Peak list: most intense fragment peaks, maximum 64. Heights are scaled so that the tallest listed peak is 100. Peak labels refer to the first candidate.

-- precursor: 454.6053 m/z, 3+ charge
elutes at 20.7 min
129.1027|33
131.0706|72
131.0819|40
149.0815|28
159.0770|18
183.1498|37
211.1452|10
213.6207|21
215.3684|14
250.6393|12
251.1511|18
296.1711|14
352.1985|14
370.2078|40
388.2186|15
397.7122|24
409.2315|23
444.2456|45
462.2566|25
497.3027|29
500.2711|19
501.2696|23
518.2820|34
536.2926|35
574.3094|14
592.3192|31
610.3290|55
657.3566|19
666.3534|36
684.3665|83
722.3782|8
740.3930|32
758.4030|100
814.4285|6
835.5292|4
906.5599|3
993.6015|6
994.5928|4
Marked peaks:
131.0819: a(2)
159.0770: b(2)
409.2315: y(3)
497.3027: y(9)^2
835.5292: y(7)
906.5599: y(8)
993.6015: y(9)
Top candidate: SAPISAGIKKPHR, fairly high, 90%
Precursor error: +0.1 ppm; Explained intensity: 12%; Bond coverage: 5 of 12; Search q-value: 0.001; Source protein: Histone H3 (PF3D7_0610400, C6KSV0); Measured neutral mass: 1360.794 Da; Residues the ladder does not order: S1-A2, P3-I4, G7-K10, P11-R13

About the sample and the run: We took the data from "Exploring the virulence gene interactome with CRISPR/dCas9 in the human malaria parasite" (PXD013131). The specimen is from Plasmodium falciparum 3D7. Sample conditions: strain: 3D7. Proteins were proteolysed with trypsin. The spectra come from Q Exactive HF-X, and fragmentation was by HCD.